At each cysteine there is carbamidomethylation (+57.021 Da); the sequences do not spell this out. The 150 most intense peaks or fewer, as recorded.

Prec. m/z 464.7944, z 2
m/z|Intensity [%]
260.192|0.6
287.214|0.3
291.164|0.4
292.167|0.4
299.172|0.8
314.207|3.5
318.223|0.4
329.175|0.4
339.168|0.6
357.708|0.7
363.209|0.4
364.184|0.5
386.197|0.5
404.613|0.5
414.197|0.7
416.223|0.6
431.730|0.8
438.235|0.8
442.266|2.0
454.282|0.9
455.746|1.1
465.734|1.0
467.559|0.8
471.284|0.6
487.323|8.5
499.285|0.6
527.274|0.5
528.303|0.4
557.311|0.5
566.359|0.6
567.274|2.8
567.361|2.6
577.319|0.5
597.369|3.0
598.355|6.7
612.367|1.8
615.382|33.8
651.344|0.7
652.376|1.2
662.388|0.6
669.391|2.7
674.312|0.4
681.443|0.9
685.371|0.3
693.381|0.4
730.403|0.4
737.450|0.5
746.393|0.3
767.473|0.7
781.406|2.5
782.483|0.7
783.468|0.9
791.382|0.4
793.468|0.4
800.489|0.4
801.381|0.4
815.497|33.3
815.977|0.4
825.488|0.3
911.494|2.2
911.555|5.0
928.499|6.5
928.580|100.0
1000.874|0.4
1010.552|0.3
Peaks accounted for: 487.323 -> y5, 615.382 -> y6, 815.497 -> y7, 314.207 -> b2, 442.266 -> b3, 499.285 -> b4, 612.367 -> b5, 669.391 -> b6, 598.355 -> y6-NH3, 928.580 -> prec, 299.172 -> internal-QGL
Putative peptide: IK(+72.02)QGLGLK - likely
Neutral mass: 927.574 Da

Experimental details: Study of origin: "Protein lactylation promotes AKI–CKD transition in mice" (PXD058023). Species sampled: Mus musculus. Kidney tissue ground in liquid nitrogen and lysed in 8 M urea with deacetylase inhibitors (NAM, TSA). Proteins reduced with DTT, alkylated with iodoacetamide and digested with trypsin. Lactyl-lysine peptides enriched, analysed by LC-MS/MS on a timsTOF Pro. Conditions of this sample: material: kidney. The peptides come from proteins digested with trypsin. Instrument for these spectra: timsTOF Pro. The peak lists were processed by MaxQuant, which moves fragments of known charge to their 1+ m/z.